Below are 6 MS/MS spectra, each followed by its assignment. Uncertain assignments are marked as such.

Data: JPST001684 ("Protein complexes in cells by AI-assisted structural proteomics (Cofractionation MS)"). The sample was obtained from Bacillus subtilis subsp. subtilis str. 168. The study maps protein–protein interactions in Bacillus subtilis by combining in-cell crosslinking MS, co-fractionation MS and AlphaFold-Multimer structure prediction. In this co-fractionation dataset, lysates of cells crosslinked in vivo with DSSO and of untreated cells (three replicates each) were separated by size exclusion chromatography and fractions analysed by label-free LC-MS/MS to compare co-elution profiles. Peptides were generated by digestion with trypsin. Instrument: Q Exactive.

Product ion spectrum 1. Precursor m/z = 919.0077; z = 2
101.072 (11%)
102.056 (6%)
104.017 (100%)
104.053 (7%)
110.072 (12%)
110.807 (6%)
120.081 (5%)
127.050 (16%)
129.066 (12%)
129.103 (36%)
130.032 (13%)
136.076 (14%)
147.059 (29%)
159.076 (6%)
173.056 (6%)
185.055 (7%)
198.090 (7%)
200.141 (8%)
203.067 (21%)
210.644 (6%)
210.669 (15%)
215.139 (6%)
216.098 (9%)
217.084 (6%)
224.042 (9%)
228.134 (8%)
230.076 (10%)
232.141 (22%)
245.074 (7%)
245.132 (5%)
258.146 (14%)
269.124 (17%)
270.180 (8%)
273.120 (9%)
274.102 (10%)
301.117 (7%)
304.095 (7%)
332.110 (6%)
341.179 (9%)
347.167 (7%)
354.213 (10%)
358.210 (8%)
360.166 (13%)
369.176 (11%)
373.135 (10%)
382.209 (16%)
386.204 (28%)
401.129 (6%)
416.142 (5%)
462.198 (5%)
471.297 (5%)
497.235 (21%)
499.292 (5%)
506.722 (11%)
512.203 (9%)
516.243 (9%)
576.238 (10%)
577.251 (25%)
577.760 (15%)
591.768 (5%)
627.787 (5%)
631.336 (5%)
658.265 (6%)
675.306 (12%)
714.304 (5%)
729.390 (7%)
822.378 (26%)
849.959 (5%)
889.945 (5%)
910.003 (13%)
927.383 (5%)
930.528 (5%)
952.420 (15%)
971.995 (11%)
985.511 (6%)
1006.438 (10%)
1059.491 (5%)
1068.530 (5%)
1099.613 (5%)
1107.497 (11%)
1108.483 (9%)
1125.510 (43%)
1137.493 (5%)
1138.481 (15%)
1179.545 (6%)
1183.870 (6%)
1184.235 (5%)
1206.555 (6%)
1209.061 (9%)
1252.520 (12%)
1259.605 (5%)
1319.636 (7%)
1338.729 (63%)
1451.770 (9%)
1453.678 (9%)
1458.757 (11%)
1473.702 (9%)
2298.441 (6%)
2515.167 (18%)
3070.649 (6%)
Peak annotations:
y12	1338.729
b2	216.098
b3	273.120
b4	386.204
b5	499.292
y1-H2O	129.103
y2-H2O	258.146
b2-H2O	198.090
b4-NH3	369.176
a1	101.072
a4	358.210
a5	471.297
prec-H2O^2	910.003
immonium E	102.056
immonium H	110.072
Proposed sequence: QSGIIPISELSSLHVEK (0.90)
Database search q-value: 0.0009 | Precursor neutral mass: 1836.001 Da

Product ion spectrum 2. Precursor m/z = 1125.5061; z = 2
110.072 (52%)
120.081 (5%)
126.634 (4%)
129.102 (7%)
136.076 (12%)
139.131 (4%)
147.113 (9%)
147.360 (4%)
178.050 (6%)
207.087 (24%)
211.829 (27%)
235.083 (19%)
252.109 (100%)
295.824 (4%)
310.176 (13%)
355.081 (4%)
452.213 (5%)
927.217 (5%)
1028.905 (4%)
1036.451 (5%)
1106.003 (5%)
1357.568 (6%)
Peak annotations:
y1	147.113
y2	310.176
b2	252.109
y1-H2O	129.102
b2-NH3	235.083
immonium H	110.072
immonium F	120.081
immonium Y	136.076
Proposed sequence: HNPEFTM(+15.99)IELYEAYADYK (0.60) / something unlisted (0.40)
Precursor neutral mass: 2248.998 Da

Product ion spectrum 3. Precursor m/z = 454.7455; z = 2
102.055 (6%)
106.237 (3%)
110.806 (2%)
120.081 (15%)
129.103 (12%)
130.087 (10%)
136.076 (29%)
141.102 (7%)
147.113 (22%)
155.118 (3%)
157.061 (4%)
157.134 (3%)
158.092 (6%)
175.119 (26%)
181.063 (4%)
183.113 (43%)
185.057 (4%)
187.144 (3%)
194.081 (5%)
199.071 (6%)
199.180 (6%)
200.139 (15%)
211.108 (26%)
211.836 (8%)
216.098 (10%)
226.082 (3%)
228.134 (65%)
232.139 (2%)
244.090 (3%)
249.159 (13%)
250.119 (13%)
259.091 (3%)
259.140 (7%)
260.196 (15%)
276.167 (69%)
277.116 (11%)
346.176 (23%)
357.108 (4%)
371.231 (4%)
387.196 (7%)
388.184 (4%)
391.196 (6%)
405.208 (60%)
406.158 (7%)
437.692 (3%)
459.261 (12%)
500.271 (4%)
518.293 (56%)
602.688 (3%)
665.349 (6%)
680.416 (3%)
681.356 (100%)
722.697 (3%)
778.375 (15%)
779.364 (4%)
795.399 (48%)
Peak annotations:
y1	175.119
y2	276.167
y3	405.208
y4	518.293
y5	681.356
y6	795.399
b2	228.134
b3	391.196
y1-NH3	158.092
y2-NH3	259.140
y3-H2O	387.196
y3-NH3	388.184
y6-NH3	778.375
b2-NH3	211.108
a2	200.139
immonium E	102.055
immonium Y	136.076
Proposed sequence: LNYIETR (0.99)
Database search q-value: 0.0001 | Precursor neutral mass: 907.476 Da

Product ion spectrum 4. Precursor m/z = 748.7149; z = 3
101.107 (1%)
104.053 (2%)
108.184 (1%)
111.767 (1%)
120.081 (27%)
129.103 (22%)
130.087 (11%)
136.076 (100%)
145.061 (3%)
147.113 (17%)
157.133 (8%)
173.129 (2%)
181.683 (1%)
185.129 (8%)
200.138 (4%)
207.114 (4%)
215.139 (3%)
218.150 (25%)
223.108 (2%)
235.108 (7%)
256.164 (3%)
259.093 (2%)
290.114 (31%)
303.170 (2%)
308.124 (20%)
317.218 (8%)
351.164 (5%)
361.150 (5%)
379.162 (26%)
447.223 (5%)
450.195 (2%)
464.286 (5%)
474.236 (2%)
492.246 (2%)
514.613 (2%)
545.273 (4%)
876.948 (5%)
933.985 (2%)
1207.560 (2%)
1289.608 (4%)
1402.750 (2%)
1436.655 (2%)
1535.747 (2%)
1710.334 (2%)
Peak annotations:
y1	147.113
y2	218.150
y3	317.218
y4	464.286
y15^2	876.948
b2	145.061
b3	308.124
b4	379.162
b5	492.246
y1-H2O	129.103
y1-NH3	130.087
y2-H2O	200.138
b3-H2O	290.114
b4-H2O	361.150
b5-H2O	474.236
b6-H2O	545.273
a4	351.164
int(AI-CO)	157.133
int(AI)	185.129
int(YA-CO)	207.114
int(TI)	215.139
int(YA)	235.108
int(AIA)	256.164
int(ALFD)	447.223
immonium K	101.107
immonium F	120.081
immonium Y	136.076
Proposed sequence: GSYAIALFDNDNRETIFVAK (0.90)
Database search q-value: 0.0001 | Precursor neutral mass: 2243.123 Da

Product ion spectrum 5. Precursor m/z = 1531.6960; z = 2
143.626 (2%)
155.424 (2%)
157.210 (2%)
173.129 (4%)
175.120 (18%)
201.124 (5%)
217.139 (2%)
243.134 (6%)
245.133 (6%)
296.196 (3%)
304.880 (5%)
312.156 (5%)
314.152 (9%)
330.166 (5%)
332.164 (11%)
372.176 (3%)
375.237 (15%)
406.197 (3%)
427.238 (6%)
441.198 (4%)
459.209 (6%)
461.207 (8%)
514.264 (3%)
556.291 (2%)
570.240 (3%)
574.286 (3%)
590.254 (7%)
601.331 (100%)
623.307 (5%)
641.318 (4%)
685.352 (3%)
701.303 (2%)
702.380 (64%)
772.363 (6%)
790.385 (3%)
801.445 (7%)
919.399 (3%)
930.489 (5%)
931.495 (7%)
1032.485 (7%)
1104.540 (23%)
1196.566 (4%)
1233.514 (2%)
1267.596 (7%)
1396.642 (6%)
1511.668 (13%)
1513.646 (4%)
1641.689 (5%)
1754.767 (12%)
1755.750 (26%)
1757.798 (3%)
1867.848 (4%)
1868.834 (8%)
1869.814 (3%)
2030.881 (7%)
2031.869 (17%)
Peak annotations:
y1	175.120
y3	375.237
y5	601.331
y6	702.380
y7	801.445
y8	930.489
y9	1104.540
y10	1267.596
y11	1396.642
y12	1511.668
y14	1754.767
y15	1867.848
y16	2030.881
b2	245.133
b3	332.164
b5	574.286
b9	1032.485
y6-NH3	685.352
b3-H2O	314.152
b4-H2O	427.238
b7-H2O	772.363
a2	217.139
int(SL-CO)	173.129
int(SL)	201.124
int(LE)	243.134
int(SLE-H2O)	312.156
int(SLE)	330.166
int(LEE)	372.176
int(LEY)	406.197
int(SLEE)	459.209
int(MSLE)	461.207
Proposed sequence: IMSLEESLEYLNEDEYC[+71.0371]EVTPESIR (0.90)
Precursor neutral mass: 3061.377 Da

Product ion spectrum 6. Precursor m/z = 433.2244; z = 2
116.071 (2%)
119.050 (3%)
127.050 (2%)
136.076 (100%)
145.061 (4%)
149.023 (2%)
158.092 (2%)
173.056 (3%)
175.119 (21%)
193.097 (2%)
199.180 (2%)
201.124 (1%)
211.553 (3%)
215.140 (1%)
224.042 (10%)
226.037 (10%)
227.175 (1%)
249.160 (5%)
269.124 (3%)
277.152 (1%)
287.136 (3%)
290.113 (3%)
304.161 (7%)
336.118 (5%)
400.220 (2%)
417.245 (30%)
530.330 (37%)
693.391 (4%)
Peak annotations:
y1	175.119
y2	304.161
y3	417.245
y4	530.330
y5	693.391
b2	173.056
b3	336.118
y1-NH3	158.092
y2-NH3	287.136
y3-NH3	400.220
a2	145.061
int(II-CO)	199.180
int(II)	227.175
int(YI-CO)	249.160
int(YI)	277.152
immonium Y	136.076
Proposed sequence: DGYIIER (0.99)
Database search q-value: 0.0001 | Precursor neutral mass: 864.434 Da